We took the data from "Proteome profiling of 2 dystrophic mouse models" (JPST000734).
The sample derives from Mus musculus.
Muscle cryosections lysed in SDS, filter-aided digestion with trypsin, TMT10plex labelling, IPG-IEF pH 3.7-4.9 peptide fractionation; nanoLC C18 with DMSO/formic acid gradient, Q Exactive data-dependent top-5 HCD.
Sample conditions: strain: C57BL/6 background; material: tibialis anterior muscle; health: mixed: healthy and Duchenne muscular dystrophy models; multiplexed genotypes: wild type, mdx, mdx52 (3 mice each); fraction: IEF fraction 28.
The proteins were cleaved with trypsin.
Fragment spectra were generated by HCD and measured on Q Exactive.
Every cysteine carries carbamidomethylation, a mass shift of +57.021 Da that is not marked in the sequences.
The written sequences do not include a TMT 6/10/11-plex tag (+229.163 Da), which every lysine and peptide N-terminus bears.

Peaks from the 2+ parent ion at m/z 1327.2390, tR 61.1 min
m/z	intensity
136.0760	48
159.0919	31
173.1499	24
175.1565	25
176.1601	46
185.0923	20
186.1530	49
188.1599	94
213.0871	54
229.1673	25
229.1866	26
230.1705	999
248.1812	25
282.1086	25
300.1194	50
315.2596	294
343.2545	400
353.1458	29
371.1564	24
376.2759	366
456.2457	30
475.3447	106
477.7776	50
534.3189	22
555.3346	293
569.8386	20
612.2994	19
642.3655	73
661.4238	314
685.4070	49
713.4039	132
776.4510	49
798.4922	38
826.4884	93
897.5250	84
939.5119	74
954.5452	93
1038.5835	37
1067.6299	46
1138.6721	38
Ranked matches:
1) LPDSALAGLAYSNLVYDWVK - confident
Mods: only the fixed ones | Elemental formula: C119[13C]8H195N25[15N]2O34 | Monoisotopic mass: 2652.4569 Da | Explained intensity: 89% | Cleavages seen: 15 of 19 | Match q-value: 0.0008 | Protein's organism: Mus musculus | Precursor neutral mass: 2652.463 Da
Identified fragments:
m/z 136.0760: imm. Y
m/z 159.0919: imm. W
m/z 185.0923: PD-CO internal
m/z 213.0871: PD internal
m/z 230.1705: cleaved tag
m/z 282.1086: PDS-H2O internal
m/z 300.1194: PDS internal
m/z 315.2596: a1
m/z 343.2545: b1
m/z 371.1564: PDSA internal
m/z 376.2759: y1
m/z 475.3447: y2
m/z 555.3346: b3
m/z 642.3655: b4
m/z 661.4238: y3
m/z 685.4070: a5
m/z 713.4039: b5
m/z 776.4510: y4
m/z 798.4922: a6
m/z 826.4884: b6
m/z 897.5250: b7
m/z 939.5119: y5
m/z 954.5452: b8
m/z 1038.5835: y6
m/z 1067.6299: b9
m/z 1138.6721: b10